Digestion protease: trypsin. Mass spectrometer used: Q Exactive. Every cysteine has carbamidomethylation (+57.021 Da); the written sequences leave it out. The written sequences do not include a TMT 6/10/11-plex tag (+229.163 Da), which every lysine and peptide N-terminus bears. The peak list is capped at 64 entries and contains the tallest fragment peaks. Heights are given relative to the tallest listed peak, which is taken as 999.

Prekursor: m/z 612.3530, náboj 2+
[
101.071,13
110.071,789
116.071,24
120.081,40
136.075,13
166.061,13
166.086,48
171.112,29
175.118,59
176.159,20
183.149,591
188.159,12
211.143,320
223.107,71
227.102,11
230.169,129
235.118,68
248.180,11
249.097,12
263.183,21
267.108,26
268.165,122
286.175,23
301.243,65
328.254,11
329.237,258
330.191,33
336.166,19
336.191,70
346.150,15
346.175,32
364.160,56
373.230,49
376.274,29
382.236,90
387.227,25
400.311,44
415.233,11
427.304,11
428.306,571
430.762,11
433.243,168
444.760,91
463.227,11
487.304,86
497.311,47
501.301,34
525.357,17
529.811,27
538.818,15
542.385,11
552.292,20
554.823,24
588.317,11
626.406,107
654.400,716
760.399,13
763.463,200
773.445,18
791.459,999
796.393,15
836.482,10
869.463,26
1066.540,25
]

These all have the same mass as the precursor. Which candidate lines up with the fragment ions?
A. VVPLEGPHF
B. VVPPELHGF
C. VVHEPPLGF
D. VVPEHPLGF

D, peptide VVPEHPLGF.

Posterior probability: 0.99
Annotated peaks: 110.07 [immonium H], 120.08 [immonium F], 166.09 [y1], 171.11 [int LG], 183.15 [int PL-CO], 211.14 [int PL], 223.11 [y2], 227.10 [int PE], 230.17 [cleaved tag], 235.12 [int HP], 249.10 [int EH-H2O], 267.11 [int EH], 268.17 [int PLG], 301.24 [a1], 329.24 [b1], 336.19 [y3], 346.15 [int PEH-H2O], 364.16 [int PEH], 387.23 [b5-H2O++], 400.31 [a2], 415.23 [y4-H2O], 428.31 [b2], 433.24 [y4], 444.76 [b6++], 463.23 [int VPEH], 501.30 [b7++], 525.36 [b3], 529.81 [b8++], 626.41 [a4], 654.40 [b4], 763.46 [a5], 773.45 [b5-H2O], 791.46 [b5], 796.39 [y7]